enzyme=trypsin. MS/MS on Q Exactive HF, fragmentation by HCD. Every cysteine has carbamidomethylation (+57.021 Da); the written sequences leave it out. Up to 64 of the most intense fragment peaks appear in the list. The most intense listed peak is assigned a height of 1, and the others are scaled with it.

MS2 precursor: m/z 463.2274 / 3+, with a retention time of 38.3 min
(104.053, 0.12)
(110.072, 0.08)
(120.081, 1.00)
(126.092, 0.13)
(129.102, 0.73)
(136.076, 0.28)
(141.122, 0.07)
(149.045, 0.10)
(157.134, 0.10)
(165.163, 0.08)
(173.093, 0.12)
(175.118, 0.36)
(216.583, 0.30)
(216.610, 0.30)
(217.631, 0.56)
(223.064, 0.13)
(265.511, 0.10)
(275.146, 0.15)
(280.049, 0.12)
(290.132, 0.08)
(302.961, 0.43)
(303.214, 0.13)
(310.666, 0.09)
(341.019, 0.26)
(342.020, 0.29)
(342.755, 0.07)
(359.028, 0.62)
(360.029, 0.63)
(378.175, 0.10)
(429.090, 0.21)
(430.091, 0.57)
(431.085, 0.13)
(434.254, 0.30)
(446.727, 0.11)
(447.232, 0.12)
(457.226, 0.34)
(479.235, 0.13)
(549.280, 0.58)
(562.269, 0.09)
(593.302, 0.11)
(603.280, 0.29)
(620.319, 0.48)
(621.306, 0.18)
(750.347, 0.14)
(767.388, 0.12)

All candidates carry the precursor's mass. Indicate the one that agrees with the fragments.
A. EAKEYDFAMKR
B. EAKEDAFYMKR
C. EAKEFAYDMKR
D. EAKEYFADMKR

D
Compare the matched b and y ions: 5 for A, 4 for B, 6 for C and 9 for D.

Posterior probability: 99%
Peak annotations:
104.053	imm(M)
120.081	imm(F)
136.076	imm(Y)
173.093	a2
175.118	y1
217.631	y3++
275.146	y4++
303.214	y2
310.666	y5++
434.254	y3
457.226	p-H2O+++
549.280	y4
603.280	b5-H2O
620.319	y5
621.306	y10-NH3++
750.347	b6-H2O
767.388	y6